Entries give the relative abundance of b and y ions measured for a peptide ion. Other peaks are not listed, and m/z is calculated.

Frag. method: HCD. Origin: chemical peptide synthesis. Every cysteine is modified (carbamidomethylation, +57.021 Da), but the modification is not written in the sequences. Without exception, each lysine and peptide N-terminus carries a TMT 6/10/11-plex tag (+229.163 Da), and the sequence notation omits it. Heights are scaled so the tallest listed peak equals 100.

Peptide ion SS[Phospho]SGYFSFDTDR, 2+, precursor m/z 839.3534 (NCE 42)
175.119(100) = y(1)
290.146(6) = y(2)
317.202(32) = b(1)
391.194(76) = y(3)
506.221(7) = y(4)
628.254(4) = b(4)
653.289(4) = y(5)
740.321(6) = y(6)
791.317(6) = b(5)
887.389(6) = y(7)
1050.453(3) = y(8)

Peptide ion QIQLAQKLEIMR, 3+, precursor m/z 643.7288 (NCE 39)
175.119(100) = y(1)
306.159(10) = y(2)
358.229(77) = b(1)
419.243(42) = y(3)
471.313(47) = b(2)
509.818(10) = y(6) 2+
548.286(12) = y(4)
573.847(11) = y(7) 2+
599.371(53) = b(3)
609.366(25) = y(8) 2+
634.908(47) = b(7) 2+
661.370(16) = y(5)
665.908(15) = y(9) 2+
691.450(21) = b(8) 2+
712.456(25) = b(4)
729.937(39) = y(10) 2+
755.971(97) = b(9) 2+
783.493(16) = b(5)
786.479(81) = y(11) 2+
812.514(28) = b(10) 2+
878.034(51) = b(11) 2+
911.551(11) = b(6)
1217.724(8) = y(8)

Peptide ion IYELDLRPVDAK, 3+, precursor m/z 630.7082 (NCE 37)
343.254(11) = b(1)
376.276(4) = y(1)
379.734(5) = y(5) 2+
447.313(23) = y(2)
457.785(2) = y(6) 2+
506.318(5) = b(2)
514.327(100) = y(7) 2+
562.340(9) = y(3)
566.832(7) = b(7) 2+
628.382(3) = y(9) 2+
635.360(10) = b(3)
661.408(2) = y(4)
692.904(1) = y(10) 2+
722.406(8) = b(10) 2+
748.444(4) = b(4)
758.461(22) = y(5)
774.435(6) = y(11) 2+
863.471(41) = b(5)
976.555(2) = b(6)

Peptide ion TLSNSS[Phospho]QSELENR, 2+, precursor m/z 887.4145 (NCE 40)
175.119(79) = y(1)
289.162(89) = y(2)
331.218(100) = b(1)
418.204(12) = y(3)
444.302(35) = b(2)
531.289(20) = y(4)
531.334(20) = b(3)
645.377(48) = b(4)
660.331(11) = y(5)
732.409(16) = b(5)
747.363(8) = y(6)
875.422(12) = y(7)